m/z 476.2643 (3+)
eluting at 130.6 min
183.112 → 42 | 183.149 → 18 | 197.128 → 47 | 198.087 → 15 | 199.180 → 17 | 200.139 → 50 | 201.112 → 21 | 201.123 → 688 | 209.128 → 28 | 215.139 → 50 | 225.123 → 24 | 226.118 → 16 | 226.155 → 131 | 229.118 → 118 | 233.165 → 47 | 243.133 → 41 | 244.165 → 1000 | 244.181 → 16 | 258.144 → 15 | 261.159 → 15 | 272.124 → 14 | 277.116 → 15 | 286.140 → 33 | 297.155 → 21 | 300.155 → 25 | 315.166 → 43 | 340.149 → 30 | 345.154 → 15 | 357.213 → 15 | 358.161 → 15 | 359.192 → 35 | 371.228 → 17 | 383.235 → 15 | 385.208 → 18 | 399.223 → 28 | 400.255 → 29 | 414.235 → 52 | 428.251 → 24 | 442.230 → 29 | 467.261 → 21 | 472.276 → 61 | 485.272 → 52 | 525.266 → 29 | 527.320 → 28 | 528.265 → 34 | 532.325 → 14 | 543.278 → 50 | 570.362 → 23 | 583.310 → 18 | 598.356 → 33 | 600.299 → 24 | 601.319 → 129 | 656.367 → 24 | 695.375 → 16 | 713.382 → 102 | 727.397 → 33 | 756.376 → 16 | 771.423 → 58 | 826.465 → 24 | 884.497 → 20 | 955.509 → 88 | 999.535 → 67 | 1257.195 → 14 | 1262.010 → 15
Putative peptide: DIAKDLGLELDPK - high
Mods: none; Calculated mass: 1425.7715 Da; Mass error: -0.3 ppm; Cleavages seen: 10 of 12; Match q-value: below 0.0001; From protein: Lysine--tRNA ligase (lysS, Q8KCM7); Organism: Chlorobaculum tepidum; Neutral mass: 1425.771 Da
What each peak is: 200.139 -> internal-AK | 201.123 -> a2 | 215.139 -> internal-LE-CO | 225.123 -> internal-LE-H2O | 226.155 -> y2-H2O | 229.118 -> b2 | 243.133 -> internal-LE | 244.165 -> y2 | 286.140 -> internal-DLG | 300.155 -> b3 | 315.166 -> internal-AKD | 340.149 -> internal-ELD-H2O | 357.213 -> internal-KDL | 358.161 -> internal-ELD | 359.192 -> y3 | 399.223 -> internal-DLGL | 400.255 -> a4 | 414.235 -> internal-KDLG | 428.251 -> b4 | 472.276 -> y4 | 525.266 -> b5-H2O | 543.278 -> b5 | 583.310 -> y5-H2O | 601.319 -> y5 | 656.367 -> b6 | 695.375 -> b7-H2O | 713.382 -> b7 | 771.423 -> y7 | 826.465 -> b8 | 955.509 -> b9 | 999.535 -> y9

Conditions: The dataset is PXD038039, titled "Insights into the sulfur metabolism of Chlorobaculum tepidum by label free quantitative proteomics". The specimen is from Chlorobaculum tepidum TLS. Recorded for this sample: material: whole cell lysate; time: 20 hours post incubation. The protease used was trypsin. These are HCD spectra.